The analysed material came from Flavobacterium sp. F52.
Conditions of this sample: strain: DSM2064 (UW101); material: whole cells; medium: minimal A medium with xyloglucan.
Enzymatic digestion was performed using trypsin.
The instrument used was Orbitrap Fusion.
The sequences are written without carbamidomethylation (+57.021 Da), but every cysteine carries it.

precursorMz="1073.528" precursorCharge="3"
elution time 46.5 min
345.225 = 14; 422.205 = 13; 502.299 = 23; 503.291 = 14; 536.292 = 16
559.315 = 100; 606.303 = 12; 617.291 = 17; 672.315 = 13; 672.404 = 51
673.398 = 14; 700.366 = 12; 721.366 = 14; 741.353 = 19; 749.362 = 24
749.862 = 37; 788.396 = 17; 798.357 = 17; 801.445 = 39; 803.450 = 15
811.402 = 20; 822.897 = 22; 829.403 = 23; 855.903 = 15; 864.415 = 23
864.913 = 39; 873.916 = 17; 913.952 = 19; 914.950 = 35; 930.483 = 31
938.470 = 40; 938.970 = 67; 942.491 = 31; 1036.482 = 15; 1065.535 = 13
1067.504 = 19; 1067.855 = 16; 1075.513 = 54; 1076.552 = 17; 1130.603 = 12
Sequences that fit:
1. EPGGVLFEIATDNPGFTVDESLEELGQNLK: high
Modifications: none
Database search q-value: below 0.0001
Stretches of unproven order: E1-F7, A10-N13, P14-E20, S21-L22, Q27-K30
Fragment assignments:
y4 502.30
y5 559.32
y6 672.40
y7 801.45
y8 930.48
y10 1130.60
y17^2 938.47
b7 700.37
b8 829.40
b9 942.49
b5-H2O 422.21
b8-H2O 811.40
prec-NH3^3 1067.86
internal PGFTVD 617.29
y17^2 iso1 938.97